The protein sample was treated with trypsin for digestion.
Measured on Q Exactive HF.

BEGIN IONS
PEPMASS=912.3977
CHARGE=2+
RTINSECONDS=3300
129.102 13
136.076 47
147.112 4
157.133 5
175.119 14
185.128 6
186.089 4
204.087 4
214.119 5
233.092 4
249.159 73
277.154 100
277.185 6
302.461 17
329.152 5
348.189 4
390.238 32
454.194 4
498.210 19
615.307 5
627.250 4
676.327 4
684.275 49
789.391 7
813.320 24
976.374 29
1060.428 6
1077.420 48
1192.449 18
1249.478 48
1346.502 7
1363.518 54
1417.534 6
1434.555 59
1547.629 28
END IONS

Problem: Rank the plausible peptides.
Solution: YLLANGDTYEGEYC[Carbamidomethyl]R (0.99)

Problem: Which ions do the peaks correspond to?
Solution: imm Y at 136.08 | LA-CO internal at 157.13 | y1 at 175.12 | LA internal at 185.13 | AN internal at 186.09 | a2 at 249.16 | b2 at 277.15 | b3 at 390.24 | y3 at 498.21 | b6-NH3 at 615.31 | y4 at 627.25 | y5 at 684.28 | y6 at 813.32 | y7 at 976.37 | y8 at 1077.42 | y9 at 1192.45 | y10 at 1249.48 | y11-NH3 at 1346.50 | y11 at 1363.52 | y12-NH3 at 1417.53 | y12 at 1434.56 | y13 at 1547.63

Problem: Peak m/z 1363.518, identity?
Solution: m/z 1363.518: y11, the last 11 residues (NGDTYEGEYCR), charge 1+.

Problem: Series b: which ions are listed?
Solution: b2 and b3.

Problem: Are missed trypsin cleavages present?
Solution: No.

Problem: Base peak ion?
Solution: m/z 277.154, ion b2, the first 2 residues (YL), charge 1+.